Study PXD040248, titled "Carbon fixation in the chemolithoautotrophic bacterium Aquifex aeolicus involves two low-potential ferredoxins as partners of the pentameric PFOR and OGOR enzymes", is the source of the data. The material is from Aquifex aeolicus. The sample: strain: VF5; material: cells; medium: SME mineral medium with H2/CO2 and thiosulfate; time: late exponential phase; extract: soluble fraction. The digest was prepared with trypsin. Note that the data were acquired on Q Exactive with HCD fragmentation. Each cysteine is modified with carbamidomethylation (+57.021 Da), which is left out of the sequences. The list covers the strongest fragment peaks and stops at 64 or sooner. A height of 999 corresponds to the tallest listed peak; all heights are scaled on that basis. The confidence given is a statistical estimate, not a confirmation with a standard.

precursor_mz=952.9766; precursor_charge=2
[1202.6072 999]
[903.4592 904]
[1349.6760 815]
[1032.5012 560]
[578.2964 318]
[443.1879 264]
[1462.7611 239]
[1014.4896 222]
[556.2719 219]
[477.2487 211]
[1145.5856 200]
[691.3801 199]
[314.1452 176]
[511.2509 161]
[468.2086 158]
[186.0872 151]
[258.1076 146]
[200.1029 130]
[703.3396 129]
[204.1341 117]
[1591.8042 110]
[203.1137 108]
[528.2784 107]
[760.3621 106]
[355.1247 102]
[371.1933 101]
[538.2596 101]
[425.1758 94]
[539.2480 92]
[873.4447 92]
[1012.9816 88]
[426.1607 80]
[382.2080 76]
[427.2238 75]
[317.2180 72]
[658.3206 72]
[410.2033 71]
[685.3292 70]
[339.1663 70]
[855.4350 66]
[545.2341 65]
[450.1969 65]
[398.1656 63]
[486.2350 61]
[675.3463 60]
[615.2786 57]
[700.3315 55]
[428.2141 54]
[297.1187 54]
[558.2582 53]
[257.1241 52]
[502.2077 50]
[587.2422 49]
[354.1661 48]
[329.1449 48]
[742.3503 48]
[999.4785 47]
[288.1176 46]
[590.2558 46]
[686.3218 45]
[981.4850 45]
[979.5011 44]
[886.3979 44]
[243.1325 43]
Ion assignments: 1202.6072 y11, 903.4592 y8, 1349.6760 y12, 1032.5012 y9, 578.2964 y5, 443.1879 b5, 1462.7611 y13, 1014.4896 y9-H2O, 556.2719 b6, 477.2487 y4, 1145.5856 y10, 691.3801 y6, 314.1452 b4, 186.0872 b3, 258.1076 QE internal, 200.1029 AQ internal, 703.3396 b7, 204.1341 y2, 1591.8042 y14, 528.2784 a6, 760.3621 b8, 371.1933 QEL internal, 538.2596 b6-H2O, 425.1758 b5-H2O, 539.2480 b6-NH3, 873.4447 b9, 426.1607 b5-NH3, 317.2180 y3, 685.3292 b7-H2O, 855.4350 b9-H2O, 675.3463 y12(2+), 700.3315 PDITCL internal, 297.1187 b4-NH3, 257.1241 GAQ internal, 329.1449 AQE internal, 742.3503 b8-H2O, 243.1325 EL internal
Best hit: GGAQELFGIEPDITCLGK - 99%
Calculated monoisotopic mass: 1903.9350 Da | Precursor error: +1.9 ppm | Neutral mass: 1903.939 Da | Order not fixed by the main ion series: G1-A3, P11-D12, G17-K18